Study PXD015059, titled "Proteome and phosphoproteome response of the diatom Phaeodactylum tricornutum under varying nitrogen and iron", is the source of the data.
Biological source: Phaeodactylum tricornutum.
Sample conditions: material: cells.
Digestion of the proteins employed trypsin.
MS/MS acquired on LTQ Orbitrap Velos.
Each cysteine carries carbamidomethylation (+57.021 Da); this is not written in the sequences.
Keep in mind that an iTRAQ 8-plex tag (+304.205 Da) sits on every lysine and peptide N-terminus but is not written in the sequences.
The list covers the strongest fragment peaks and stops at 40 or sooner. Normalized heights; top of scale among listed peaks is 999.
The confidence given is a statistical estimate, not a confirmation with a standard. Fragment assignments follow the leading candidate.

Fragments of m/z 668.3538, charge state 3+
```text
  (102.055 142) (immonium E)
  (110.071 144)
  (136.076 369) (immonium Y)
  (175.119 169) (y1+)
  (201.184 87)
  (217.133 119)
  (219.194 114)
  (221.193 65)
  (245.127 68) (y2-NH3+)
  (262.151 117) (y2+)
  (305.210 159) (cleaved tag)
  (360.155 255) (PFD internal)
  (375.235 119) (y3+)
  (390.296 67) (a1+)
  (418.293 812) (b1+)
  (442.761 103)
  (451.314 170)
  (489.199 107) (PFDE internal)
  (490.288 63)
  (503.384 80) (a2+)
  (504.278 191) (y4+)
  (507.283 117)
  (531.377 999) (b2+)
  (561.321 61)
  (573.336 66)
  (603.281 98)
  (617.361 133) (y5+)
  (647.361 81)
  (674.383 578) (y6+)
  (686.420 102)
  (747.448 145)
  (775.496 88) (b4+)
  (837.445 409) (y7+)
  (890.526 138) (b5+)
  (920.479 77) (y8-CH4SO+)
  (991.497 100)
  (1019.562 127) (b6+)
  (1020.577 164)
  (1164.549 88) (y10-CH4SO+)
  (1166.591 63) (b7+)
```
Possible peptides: {"ILPFDEM(ox)YGLEISR": "almost certain, 99%"}
Modified residues: oxidation on M7 | Bond coverage: 12 of 13 | Source protein: DNA-directed RNA polymerase subunit beta (rpoB, A0T0D7) | Residues whose order the peaks leave open: P3-F4